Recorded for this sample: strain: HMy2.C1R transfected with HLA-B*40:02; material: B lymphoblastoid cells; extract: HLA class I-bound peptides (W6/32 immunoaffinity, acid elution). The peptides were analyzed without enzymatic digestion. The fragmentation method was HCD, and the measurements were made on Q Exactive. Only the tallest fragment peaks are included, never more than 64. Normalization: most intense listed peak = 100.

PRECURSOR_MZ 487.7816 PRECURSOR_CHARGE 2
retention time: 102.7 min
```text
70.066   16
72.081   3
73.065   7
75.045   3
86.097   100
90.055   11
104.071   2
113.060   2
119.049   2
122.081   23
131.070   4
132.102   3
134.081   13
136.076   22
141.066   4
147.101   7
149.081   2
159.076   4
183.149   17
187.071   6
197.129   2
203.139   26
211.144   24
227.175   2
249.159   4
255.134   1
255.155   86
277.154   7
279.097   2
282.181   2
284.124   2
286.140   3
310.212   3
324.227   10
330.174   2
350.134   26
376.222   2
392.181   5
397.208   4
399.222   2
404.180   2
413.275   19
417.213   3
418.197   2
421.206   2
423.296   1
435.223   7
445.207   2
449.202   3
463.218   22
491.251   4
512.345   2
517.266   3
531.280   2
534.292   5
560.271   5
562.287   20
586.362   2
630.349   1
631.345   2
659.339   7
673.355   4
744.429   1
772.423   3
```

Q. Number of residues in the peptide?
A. The peptide has 9 residues.

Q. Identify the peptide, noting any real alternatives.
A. ADYLVPILA
Estimated confidence: 0.99

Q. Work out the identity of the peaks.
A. P immonium at 70.07, V immonium at 72.08, L/I immonium at 86.10, y1 at 90.06, Y immonium at 136.08, a2 at 159.08, int. PI-CO at 183.15, b2 at 187.07, int. VP at 197.13, y2 at 203.14, int. PI at 211.14, int. IL at 227.18, int. YL-CO at 249.16, int. YL at 277.15, int. DY at 279.10, int. LVP at 310.21, int. PIL at 324.23, b3 at 350.13, int. YLV at 376.22, int. DYL at 392.18, y4 at 413.28, int. LVPI at 423.30, a4 at 435.22, b4-H2O at 445.21, b4 at 463.22, int. DYLV at 491.25, y5 at 512.35, a5 at 534.29, b5 at 562.29, a6 at 631.35, b6 at 659.34, a7 at 744.43, b7 at 772.42

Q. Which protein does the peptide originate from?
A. ADP-ribosylation factor-like protein 6-interacting protein 1 (ARL6IP1, Q15041), residues 80 to 88.

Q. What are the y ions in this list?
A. y1, y2, y4 and y5.

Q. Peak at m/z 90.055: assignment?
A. m/z 90.055 = y1; the last residue (A), charge 1+.